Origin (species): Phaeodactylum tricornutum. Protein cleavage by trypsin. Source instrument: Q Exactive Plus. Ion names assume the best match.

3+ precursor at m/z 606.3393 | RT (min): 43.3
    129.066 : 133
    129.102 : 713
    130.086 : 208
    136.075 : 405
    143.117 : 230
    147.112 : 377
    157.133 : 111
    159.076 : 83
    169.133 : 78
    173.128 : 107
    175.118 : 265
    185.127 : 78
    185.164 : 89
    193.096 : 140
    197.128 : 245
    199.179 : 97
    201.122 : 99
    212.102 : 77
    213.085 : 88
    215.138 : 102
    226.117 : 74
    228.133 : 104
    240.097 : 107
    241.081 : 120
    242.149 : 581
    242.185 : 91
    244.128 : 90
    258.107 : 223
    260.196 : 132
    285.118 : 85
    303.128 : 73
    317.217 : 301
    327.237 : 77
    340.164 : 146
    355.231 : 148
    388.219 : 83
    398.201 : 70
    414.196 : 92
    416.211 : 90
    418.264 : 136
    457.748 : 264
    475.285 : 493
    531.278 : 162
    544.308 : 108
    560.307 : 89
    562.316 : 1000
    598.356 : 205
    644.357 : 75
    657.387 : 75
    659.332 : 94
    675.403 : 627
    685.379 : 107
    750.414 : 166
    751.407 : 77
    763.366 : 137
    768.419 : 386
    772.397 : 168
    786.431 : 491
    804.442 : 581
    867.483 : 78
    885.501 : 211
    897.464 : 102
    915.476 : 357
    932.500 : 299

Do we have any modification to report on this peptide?
No modification to report.

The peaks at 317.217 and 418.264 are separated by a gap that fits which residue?
The match is threonine (T): gap 101.047, residue mass 101.048.

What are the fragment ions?
147.11 (y1), 260.20 (y2), 317.22 (y3), 418.26 (y4), 475.29 (y5), 562.32 (y6), 675.40 (y7), 804.44 (y8), 932.50 (y9), 129.07 (b2), 242.15 (b3), 355.23 (b4), 598.36 (b6), 685.38 (b7), 786.43 (b8), 885.50 (b9), 129.10 (y1-H2O), 130.09 (y1-NH3), 242.19 (y2-H2O), 201.12 (y4-NH3²⁺), 544.31 (y6-H2O), 657.39 (y7-H2O), 915.48 (y9-NH3), 457.75 (y9-H2O²⁺), 659.33 (y13-NH3²⁺), 768.42 (b8-H2O), 867.48 (b9-H2O), 327.24 (a4), 157.13 (internal-AL-CO), 159.08 (internal-GT), 185.13 (internal-AL), 228.13 (internal-VQ), 240.10 (internal-QE-H2O), 244.13 (internal-KD), 258.11 (internal-QE), 303.13 (internal-SGTG), 416.21 (internal-STVQ)

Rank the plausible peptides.
GALLKDSTVQELSGTGLK
Reliability: 99%
Competing matches: none close